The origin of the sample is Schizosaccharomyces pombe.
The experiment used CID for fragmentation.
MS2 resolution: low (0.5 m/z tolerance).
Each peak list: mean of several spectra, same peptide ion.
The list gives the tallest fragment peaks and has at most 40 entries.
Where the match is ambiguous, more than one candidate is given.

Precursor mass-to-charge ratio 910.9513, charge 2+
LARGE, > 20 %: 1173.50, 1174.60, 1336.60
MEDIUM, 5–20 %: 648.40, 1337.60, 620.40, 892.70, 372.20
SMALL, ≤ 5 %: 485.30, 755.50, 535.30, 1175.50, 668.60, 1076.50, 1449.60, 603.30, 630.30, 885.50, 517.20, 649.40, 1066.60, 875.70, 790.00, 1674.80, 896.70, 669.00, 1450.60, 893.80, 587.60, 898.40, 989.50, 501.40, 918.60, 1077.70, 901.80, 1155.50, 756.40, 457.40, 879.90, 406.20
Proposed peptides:
1) LEEIYPSAYSSATYVK (99%)
Elemental formula: C84H125N17O28 | Calculated mass: 1819.8880 Da | Intensity explained: 84% | Organism: Schizosaccharomyces pombe
Fragment annotation: b3+ 372.20, b4+ 485.30, y11++ 587.60, a5+ 620.40, b5-H2O+ 630.30, b5+ 648.40, b5+ isotope 649.40, y12++ 669.00, y7+ 755.50, y7+ isotope 756.40, y14++ 790.00, b8-H2O+ 885.50, b9+ 1066.60, y10+ 1076.50, y10+ isotope 1077.70, y11-H2O+ 1155.50, y11+ 1173.50, y11+ isotope 1174.60, y12+ 1336.60, y12+ isotope 1337.60, y13+ 1449.60, y13+ isotope 1450.60, b15+ 1674.80